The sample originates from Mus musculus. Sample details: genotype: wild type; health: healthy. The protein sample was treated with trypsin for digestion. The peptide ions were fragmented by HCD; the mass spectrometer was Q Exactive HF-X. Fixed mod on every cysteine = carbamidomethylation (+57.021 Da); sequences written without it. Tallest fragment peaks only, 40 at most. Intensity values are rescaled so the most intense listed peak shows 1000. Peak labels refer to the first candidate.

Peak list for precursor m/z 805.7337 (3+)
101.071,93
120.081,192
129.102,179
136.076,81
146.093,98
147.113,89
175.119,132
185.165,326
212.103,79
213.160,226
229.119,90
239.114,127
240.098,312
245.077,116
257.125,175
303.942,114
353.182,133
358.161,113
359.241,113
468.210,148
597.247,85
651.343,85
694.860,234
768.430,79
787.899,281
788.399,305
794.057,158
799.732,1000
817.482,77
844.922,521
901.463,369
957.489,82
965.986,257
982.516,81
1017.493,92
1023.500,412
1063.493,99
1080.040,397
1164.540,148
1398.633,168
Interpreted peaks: 799.732 = precursor-H2O+++, 844.922 = y15++, 1023.500 = y18++, 1080.040 = y19++, 901.463 = y16++, 240.098 = b2-NH3, 788.399 = y14++ iso1, 787.899 = y14++, 965.986 = y17++, 694.860 = y13++, 257.125 = b2, 468.210 = b4-NH3, 353.182 = b3-NH3, 175.119 = y1, 239.114 = b2-H2O, 245.077 = internal-DE, 358.161 = internal-LDE, 359.241 = y3, 101.071 = a1, 229.119 = internal-LD, 597.247 = b5-NH3, 651.343 = y12++
Hits:
  QQLDELNWSTALAEGERDALR [0.99]
Molecular formula: C102H163N31O37; Error: -1.4 ppm; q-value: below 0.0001; Protein match: Synemin (Synm, Q70IV5); Precursor neutral mass: 2414.179 Da